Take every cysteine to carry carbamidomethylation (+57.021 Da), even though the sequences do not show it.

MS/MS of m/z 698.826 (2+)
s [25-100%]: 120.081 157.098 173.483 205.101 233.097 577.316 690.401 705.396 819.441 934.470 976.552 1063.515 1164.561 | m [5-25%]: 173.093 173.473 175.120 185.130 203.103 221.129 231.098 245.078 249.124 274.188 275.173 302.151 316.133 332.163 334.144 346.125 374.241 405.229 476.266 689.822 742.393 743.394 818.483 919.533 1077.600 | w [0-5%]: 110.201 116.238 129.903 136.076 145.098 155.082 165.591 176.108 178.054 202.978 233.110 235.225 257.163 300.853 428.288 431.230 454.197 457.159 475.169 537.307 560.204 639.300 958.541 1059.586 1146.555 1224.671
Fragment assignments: 175.120 y1, 274.188 y2, 405.229 y3, 476.266 y4, 577.316 y5, 690.401 y6, 819.441 y7, 934.470 y8, 1063.515 y9, 1164.561 y10, 233.097 b2, 334.144 b3, 257.163 y2-NH3, 1146.555 y10-H2O, 639.300 y11-H2O²⁺, 316.133 b3-H2O, 560.204 b5-H2O, 205.101 a2, 689.822 precursor-H2O²⁺, 203.103 internal TE-CO, 231.098 internal TE, 245.078 internal ED, 346.125 internal TED, 475.169 internal TEDE
Proposed sequence: TMTEDEITAMVR
Conf.: 0.99
Alternatives: none in contention
Formula: C56H97N15O22S2 | Calculated mass: 1395.6374 Da | Intensity explained: 50% | Backbone bonds with an ion: 10 of 11 | Source protein: Transcriptional regulator, putative (DVU_2527, Q728S6) | Location: 20-31 | Protein's organism: Nitratidesulfovibrio vulgaris
Apparently also in the isolation window: ATFTGTLPAYVGAK, 2+, precursor 698.88. Ions: 173.093 b2, 275.173 y3, 374.241 y4, 537.307 y5, 705.396 y7, 818.483 y8, 919.533 y9, 976.552 y10, 1077.600 y11, 1224.671 y12

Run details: The analysed material came from Nitratidesulfovibrio vulgaris str. Hildenborough. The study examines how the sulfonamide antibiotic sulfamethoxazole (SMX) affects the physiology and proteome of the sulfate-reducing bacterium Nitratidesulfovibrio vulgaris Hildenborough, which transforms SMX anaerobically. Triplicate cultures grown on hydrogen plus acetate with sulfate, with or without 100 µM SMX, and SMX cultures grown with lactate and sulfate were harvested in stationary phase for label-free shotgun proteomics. Recorded for this sample: strain: Hildenborough DSM 644; material: whole cell pellet; treatment: no sulfamethoxazole; dose: 0 µM; medium: hydrogen, acetate, sulfate; time: day 31, late stationary phase; extract: tryptic digest of crude extract. The proteins had been digested by trypsin. MS/MS on Orbitrap Fusion, fragmentation by HCD.